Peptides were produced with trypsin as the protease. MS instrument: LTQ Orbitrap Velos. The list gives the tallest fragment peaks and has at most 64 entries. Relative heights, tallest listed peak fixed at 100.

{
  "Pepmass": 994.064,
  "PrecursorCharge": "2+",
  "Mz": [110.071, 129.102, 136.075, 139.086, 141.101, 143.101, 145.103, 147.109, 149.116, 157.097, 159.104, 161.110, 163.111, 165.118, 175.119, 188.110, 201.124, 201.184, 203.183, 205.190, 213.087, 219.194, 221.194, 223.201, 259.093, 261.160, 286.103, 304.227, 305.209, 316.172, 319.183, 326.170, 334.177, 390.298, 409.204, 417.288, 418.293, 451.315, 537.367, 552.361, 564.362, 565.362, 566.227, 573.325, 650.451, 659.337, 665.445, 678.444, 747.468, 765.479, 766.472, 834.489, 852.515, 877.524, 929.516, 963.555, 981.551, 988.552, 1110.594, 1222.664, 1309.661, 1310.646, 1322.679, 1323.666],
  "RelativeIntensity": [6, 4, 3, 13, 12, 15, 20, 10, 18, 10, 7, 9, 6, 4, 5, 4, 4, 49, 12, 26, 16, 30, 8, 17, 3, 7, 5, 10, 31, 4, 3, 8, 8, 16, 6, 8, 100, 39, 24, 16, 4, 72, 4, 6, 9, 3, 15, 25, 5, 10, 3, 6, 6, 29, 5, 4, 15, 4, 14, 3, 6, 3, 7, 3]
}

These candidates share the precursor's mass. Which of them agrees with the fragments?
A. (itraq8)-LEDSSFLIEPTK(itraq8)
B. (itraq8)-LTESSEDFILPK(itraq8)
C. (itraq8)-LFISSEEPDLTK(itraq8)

C, peptide (itraq8)-LFISSEEPDLTK(itraq8).

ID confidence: 0.99
Explained peaks: 201.124 [int. IS]; 213.087 [int. PD]; 259.093 [int. EE]; 261.160 [int. FI]; 305.209 [intact tag]; 326.170 [int. PDL]; 390.298 [a_1]; 418.293 [b_1]; 451.315 [y_1]; 537.367 [a_2]; 552.361 [y_2]; 565.362 [b_2]; 650.451 [a_3]; 665.445 [y_3]; 678.444 [b_3]; 747.468 [b_4-18]; 765.479 [b_4]; 834.489 [b_5-18]; 852.515 [b_5]; 877.524 [y_5]; 981.551 [b_6]; 988.552 [y_6-18]; 1110.594 [b_7]; 1309.661 [y_9]; 1322.679 [b_9]